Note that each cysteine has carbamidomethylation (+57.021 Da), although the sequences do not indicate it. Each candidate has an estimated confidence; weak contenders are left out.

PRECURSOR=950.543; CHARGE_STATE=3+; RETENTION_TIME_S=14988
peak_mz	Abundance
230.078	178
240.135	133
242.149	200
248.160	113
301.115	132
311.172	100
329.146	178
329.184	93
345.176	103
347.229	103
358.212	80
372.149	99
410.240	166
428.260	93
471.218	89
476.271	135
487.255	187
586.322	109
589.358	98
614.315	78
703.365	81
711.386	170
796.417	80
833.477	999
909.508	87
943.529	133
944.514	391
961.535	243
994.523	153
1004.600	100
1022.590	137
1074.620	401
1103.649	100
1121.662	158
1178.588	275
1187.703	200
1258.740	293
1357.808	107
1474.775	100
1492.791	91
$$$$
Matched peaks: 248.160 is y2 +TK | 347.229 is y3 +V | 476.271 is y4 +E | 589.358 is y5 +L | 833.477 is y7 +PF | 961.535 is y8 +Q | 1074.620 is y9 +L | 1187.703 is y10 +L | 1258.740 is y11 +A | 1357.808 is y12 +V | 242.149 is b3 +ALG | 329.184 is b4 +S | 796.417 is b9 | 909.508 is b10 +L | 1022.590 is b11 +L | 1121.662 is b12 +V | 1492.791 is b16 | 943.529 is y8-H2O | 944.514 is y8-NH3 | 311.172 is b4-H2O | 410.240 is b5-H2O | 1103.649 is b12-H2O | 1474.775 is b16-H2O | 230.078 is internal NN[Deamidated] | 301.115 is internal NN[Deamidated]A | 329.146 is internal VNN[Deamidated] | 358.212 is internal PFL | 372.149 is internal NN[Deamidated]AA | 487.255 is internal PFLE | 586.322 is internal PFLEV
Candidate: ALGSVGPVDLLVNN[Deamidated]AAVALLQPFLEVTK [weak] / ALGSVGPVDLLVN[Deamidated]NAAVALLQPFLEVTK [weak]
Species: Homo sapiens
Observed mass: 2848.607 Da

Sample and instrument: In terms of species, the sample is from Homo sapiens. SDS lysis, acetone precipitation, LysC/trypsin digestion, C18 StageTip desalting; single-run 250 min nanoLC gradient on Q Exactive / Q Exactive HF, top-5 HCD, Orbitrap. Experimental condition: material: cell line; strain: OVSAHO. Protein digestion was performed with trypsin. Fragmentation by HCD.